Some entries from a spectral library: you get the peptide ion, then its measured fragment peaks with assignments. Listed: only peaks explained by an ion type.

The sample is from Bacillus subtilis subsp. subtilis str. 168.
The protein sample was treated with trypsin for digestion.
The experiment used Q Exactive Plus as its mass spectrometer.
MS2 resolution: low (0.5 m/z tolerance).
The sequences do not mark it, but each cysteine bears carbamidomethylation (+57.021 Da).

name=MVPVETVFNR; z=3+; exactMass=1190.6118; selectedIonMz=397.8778
[203.14,14] (a2)
[218.61,6] (y3^2+)
[230.95,13] (b2)
[268.23,5] (y4^2+)
[289.04,5] (y2)
[318.79,6] (y5^2+)
[369.54,52] (b7-H2O^2+)
[436.26,100] (y3)
[437.36,5] (y3 13C)
[472.39,83] (y8-H2O^2+)
[481.18,8] (y8^2+)
[521.71,11] (y9-H2O^2+)
[535.14,4] (y4)
[556.20,3] (b5)
[557.26,1] (b5 13C)
[636.45,2] (y5)
[639.18,12] (b6-H2O)
[657.29,13] (b6)
//
Probability: 99%

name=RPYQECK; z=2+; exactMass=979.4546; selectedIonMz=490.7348
[147.20,3] (y1)
[254.24,23] (b2)
[289.17,10] (y2-H2O)
[290.11,13] (y2-NH3)
[307.14,52] (y2)
[399.30,24] (b3-H2O)
[417.35,9] (b3)
[436.33,6] (y3)
[517.39,4] (a4)
[527.30,2] (b4-H2O)
[528.36,5] (b4-NH3)
[545.37,20] (b4)
[546.39,9] (b4 13C)
[564.37,4] (y4)
[646.35,19] (a5)
[656.34,12] (b5-H2O)
[674.39,100] (b5)
[675.44,30] (b5 13C)
[824.33,8] (y6)
[834.37,29] (b6)
[835.40,13] (b6 13C)
//
Probability: 99%

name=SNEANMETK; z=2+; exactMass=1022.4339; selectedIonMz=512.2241
[147.18,3] (y1)
[185.07,13] (b2-NH3)
[202.04,33] (b2)
[230.16,5] (y2-H2O)
[248.25,25] (y2)
[314.21,17] (b3-NH3)
[331.19,20] (b3)
[359.26,15] (y3-H2O)
[377.21,22] (y3)
[385.10,25] (b4-NH3)
[402.23,14] (b4)
[622.31,74] (y5)
[623.39,14] (y5 13C)
[630.24,10] (b6-NH3)
[647.20,5] (b6)
[675.42,5] (y6-H2O)
[693.41,100] (y6)
[694.45,15] (y6 13C)
[776.25,7] (b7)
[822.39,91] (y7)
[823.48,19] (y7 13C)
[860.33,12] (b8-NH3)
[861.36,3] (b8-NH3 13C)
//
Probability: 99%